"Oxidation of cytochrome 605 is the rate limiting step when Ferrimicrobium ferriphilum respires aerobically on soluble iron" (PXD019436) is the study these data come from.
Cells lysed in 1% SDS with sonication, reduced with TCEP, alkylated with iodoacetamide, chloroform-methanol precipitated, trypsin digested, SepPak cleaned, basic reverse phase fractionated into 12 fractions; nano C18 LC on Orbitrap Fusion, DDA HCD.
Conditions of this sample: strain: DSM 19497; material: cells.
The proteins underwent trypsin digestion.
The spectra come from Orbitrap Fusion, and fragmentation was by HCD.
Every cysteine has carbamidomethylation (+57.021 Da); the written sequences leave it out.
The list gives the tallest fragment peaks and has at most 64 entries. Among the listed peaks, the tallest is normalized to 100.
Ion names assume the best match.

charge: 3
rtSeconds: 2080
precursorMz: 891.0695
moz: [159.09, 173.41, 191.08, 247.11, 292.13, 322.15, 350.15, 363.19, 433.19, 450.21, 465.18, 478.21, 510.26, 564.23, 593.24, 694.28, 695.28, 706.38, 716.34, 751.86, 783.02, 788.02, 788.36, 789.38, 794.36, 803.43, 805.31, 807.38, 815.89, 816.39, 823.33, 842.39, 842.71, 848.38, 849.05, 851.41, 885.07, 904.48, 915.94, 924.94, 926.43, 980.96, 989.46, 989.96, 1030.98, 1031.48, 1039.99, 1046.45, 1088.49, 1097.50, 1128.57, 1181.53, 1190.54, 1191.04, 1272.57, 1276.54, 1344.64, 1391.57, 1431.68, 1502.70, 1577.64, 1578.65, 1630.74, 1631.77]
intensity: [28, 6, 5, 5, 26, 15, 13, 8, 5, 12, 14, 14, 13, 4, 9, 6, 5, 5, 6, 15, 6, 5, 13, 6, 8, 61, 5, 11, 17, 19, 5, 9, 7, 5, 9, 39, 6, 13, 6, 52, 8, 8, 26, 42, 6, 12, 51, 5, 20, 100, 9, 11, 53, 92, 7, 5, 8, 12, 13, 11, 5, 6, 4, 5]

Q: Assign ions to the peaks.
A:
363.19	y3
510.26	y4
706.38	y6
803.43	y7
904.48	y8
1128.57	y10
1344.64	y12
1431.68	y13
716.34	y13^2
1502.70	y14
751.86	y14^2
815.89	y15^2
851.41	y16^2
924.94	y17^2
989.46	y18^2
1039.99	y19^2
1097.50	y20^2
1190.54	y21^2
848.38	y22^3
292.13	b3
478.21	b4
593.24	b5
694.28	b6
823.33	b7
807.38	y15-NH3^2
915.94	y17-H2O^2
980.96	y18-NH3^2
1030.98	y19-H2O^2
1031.48	y19-NH3^2
1088.49	y20-H2O^2
1181.53	y21-H2O^2
805.31	b7-H2O
450.21	a4
885.07	p-H2O^3
322.15	internal-YW-CO
350.15	internal-YW
465.18	internal-YWD
159.09	W immonium
816.39	y15^2 isotope
989.96	y18^2 isotope
1191.04	y21^2 isotope

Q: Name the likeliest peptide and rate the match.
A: GAYWDTEFAQASSESHTPPVFTDK (prob. 99%)